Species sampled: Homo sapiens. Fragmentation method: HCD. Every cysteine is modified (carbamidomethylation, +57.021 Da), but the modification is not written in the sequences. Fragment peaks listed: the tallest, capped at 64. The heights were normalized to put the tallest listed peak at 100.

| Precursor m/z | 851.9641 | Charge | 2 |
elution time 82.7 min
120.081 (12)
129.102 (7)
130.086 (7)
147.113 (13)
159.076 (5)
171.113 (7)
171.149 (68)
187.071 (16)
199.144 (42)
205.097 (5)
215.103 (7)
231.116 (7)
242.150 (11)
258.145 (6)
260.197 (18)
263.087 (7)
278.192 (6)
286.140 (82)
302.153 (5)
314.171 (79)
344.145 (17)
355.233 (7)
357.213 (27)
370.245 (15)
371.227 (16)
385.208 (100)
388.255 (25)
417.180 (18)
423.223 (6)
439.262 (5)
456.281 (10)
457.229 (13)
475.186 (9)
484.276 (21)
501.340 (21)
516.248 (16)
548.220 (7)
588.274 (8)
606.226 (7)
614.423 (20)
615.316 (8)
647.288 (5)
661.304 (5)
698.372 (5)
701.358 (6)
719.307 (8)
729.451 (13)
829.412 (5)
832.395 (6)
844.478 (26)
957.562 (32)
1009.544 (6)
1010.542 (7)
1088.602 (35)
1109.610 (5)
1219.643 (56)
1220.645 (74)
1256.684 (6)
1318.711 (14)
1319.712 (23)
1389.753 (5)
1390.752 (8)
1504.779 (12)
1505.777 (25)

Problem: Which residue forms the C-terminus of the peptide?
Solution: K = lysine.

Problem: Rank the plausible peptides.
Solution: VVDAVMMLDDLLQLK
Conf.: 99%

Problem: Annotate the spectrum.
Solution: 129.102 -> y1-H2O, 130.086 -> y1-NH3, 147.113 -> y1, 159.076 -> DA-CO internal, 171.113 -> AV internal, 171.149 -> a2, 187.071 -> DA internal, 199.144 -> b2, 215.103 -> VD internal, 231.116 -> VM internal, 242.150 -> LQ internal, 260.197 -> y2, 263.087 -> MM internal, 286.140 -> VDA internal, 302.153 -> AVM internal, 314.171 -> b3, 344.145 -> LDD internal, 355.233 -> LLQ internal, 357.213 -> a4, 370.245 -> y3-H2O, 371.227 -> y3-NH3, 385.208 -> b4, 388.255 -> y3, 417.180 -> DAVM internal, 456.281 -> a5, 457.229 -> LDDL internal, 475.186 -> MLDD internal, 484.276 -> b5, 501.340 -> y4, 614.423 -> y5, 615.316 -> b6, 729.451 -> y6, 844.478 -> y7, 957.562 -> y8, 1088.602 -> y9, 1219.643 -> y10, 1220.645 -> y10 isotope, 1318.711 -> y11, 1389.753 -> y12, 1390.752 -> y12 isotope, 1504.779 -> y13

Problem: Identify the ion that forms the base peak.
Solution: That peak, m/z 385.208, is b4: the first 4 residues (VVDA), charge 1+.

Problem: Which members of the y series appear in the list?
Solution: y1, y2, y3, y4, y5, y6, y7, y8, y9, y10, y11, y12 and y13.

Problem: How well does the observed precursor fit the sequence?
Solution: Calc. m/z 851.9595, error +5.4 ppm.

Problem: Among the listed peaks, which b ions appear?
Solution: b2, b3, b4, b5 and b6.